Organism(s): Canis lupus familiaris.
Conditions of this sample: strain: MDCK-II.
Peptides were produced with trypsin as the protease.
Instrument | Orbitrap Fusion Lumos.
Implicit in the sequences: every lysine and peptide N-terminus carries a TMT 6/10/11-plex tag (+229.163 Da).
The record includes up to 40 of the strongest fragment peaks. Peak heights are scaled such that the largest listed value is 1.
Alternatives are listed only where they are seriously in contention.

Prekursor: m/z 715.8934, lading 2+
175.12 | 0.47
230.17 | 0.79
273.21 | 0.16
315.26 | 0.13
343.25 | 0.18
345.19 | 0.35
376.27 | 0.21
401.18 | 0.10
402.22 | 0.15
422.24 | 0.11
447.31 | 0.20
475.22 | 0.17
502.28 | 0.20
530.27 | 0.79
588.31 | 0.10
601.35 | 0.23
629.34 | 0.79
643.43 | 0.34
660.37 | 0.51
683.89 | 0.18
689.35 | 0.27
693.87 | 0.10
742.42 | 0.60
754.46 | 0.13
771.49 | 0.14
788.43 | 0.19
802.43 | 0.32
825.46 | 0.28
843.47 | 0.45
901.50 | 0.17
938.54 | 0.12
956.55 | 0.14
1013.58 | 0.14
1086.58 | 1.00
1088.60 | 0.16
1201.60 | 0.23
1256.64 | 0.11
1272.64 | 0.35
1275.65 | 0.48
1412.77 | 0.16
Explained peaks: 175.12 (y1 +R) | 475.22 (y4 +GNE) | 588.31 (y5 +I) | 689.35 (y6 +T) | 802.43 (y7 +I) | 901.50 (y8 +V) | 1086.58 (y10 +GQ) | 345.19 (b1 +D) | 402.22 (b2 +G) | 530.27 (b3 +Q) | 629.34 (b4 +V) | 742.42 (b5 +I) | 843.47 (b6 +T) | 956.55 (b7 +I) | 1013.58 (b8 +G) | 401.18 (y3-NH3) | 825.46 (b6-H2O) | 938.54 (b7-H2O) | 502.28 (a3) | 601.35 (a4) | 230.17 (tag ion)
First choice: DGQVITIGNER, probability 50%; else DGQVITLGNER, probability 50%
Measured neutral mass: 1429.772 Da